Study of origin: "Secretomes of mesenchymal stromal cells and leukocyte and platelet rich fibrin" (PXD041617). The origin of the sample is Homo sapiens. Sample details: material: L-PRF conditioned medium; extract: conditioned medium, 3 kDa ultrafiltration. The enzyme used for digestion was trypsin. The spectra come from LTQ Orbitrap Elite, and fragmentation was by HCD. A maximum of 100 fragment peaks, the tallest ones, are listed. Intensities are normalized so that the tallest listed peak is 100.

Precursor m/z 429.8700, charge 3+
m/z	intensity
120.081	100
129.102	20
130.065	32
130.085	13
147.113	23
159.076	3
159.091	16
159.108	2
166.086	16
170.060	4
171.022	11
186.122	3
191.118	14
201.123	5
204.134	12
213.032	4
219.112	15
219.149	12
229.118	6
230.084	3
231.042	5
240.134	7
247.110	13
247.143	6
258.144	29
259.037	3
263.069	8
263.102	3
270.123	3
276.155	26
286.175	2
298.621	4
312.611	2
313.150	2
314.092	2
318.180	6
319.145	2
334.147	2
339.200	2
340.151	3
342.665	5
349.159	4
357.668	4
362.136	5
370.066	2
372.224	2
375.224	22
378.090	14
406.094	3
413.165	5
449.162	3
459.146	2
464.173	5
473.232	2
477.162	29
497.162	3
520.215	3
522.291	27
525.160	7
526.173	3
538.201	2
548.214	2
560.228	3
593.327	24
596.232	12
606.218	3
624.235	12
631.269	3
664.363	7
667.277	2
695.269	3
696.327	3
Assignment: VM[+15.9949]DDFAAFVEK [99%]
Molecular formula: C58H86N12O19S; Calculated monoisotopic mass: 1286.5853 Da; Error: +2.2 ppm; Matched intensity: 66%; Bond coverage: 9 of 10; From protein: Albumin (ALB, P02768); Residues: 571-581; Peptide ends: one end was not made by the enzyme; Stretches of unproven order: V1-M2
Matched peaks: [(120.081, "immonium F"), (258.144, "y2-H2O"), (477.162, "b4"), (522.291, "y4"), (276.155, "y2"), (593.327, "y5"), (147.113, "y1"), (375.224, "y3"), (129.102, "y1-H2O"), (219.112, "a2"), (130.085, "y1-NH3"), (247.110, "b2"), (624.235, "b5"), (219.149, "internal-FV-CO"), (263.069, "internal-M[+15.9949]D"), (525.160, "internal-M[+15.9949]DDF"), (664.363, "y6"), (247.143, "internal-FV"), (318.180, "internal-AFV"), (229.118, "internal-VE"), (362.136, "b3"), (413.165, "b4-CH4SO"), (201.123, "internal-VE-CO"), (606.218, "b5-H2O"), (449.162, "internal-DDFA"), (695.269, "b6"), (263.102, "internal-DF"), (631.269, "b6-CH4SO"), (459.146, "b4-H2O"), (334.147, "a3"), (667.277, "a6")]